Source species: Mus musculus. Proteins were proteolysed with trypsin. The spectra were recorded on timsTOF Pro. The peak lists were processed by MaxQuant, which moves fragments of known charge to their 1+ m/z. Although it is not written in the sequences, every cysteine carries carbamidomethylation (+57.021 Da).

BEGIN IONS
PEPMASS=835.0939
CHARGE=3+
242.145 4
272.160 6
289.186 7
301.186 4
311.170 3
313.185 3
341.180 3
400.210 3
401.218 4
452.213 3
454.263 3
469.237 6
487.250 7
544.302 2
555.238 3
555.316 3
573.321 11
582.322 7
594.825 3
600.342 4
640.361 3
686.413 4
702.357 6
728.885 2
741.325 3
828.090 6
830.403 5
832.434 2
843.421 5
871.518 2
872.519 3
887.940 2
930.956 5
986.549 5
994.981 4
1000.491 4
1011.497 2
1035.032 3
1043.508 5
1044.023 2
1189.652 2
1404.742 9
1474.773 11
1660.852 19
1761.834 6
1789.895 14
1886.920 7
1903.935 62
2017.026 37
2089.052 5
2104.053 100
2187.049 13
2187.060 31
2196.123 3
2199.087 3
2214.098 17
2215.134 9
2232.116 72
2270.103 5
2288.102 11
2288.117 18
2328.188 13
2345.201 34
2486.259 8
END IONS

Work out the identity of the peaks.
m/z 272.160: b3
m/z 313.185: int(ALQ)
m/z 469.237: b5-18
m/z 487.250: b5
m/z 544.302: y10(2+)
m/z 555.316: y5-18
m/z 573.321: y5
m/z 582.322: b6-18
m/z 594.825: y11(2+)
m/z 686.413: y6
m/z 728.885: y14-18(2+)
m/z 843.421: b8
m/z 871.518: y8
m/z 986.549: y9
m/z 1011.497: b9-18
m/z 1044.023: y19-17(2+)
m/z 1474.773: y14
m/z 1660.852: y15
m/z 1789.895: y16
m/z 1886.920: y17-17
m/z 1903.935: y17
m/z 2017.026: y18
m/z 2104.053: y19
m/z 2214.098: y20-18
m/z 2232.116: y20
m/z 2328.188: y21-17
m/z 2345.201: y21

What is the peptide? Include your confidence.
#1 SALQSINEWASQTTDGKLPEVTK, 99%

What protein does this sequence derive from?
Serpin H1 (Serpinh1, P19324), residues 167 to 189.

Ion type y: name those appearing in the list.
y5, y6, y8, y9, y10, y11, y14, y15, y16, y17, y18, y19, y20 and y21.